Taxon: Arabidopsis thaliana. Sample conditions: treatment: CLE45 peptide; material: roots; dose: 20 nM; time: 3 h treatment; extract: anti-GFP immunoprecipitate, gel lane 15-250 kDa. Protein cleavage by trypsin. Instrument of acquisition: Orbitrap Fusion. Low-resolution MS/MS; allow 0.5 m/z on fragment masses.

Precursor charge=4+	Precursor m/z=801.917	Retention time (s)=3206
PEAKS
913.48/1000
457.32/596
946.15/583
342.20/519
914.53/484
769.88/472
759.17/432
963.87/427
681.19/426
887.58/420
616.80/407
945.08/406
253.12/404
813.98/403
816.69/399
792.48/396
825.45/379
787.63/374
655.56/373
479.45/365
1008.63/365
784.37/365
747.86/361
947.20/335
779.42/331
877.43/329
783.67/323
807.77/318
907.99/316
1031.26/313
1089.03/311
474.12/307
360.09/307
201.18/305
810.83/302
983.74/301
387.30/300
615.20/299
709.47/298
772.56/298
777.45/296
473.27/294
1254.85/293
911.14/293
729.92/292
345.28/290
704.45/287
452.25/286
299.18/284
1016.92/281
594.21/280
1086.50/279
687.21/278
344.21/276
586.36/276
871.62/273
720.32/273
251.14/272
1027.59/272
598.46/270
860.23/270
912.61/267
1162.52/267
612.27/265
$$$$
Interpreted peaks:
360.09 b3
473.27 b4
474.12 y4
586.36 b5
913.48 y9
914.53 y9 isotope
1254.85 y12
Putative peptide: MIDILYPTAQTIDSLM(ox)QLDLPAGVDVEVK
Probability: 90%
Modifications: oxidation on M16
Theoretical neutral mass: 3203.6346 Da
Stretches of unproven order: M1-D3, Y6-Q17, L18-L20, P21-D25, V26-K29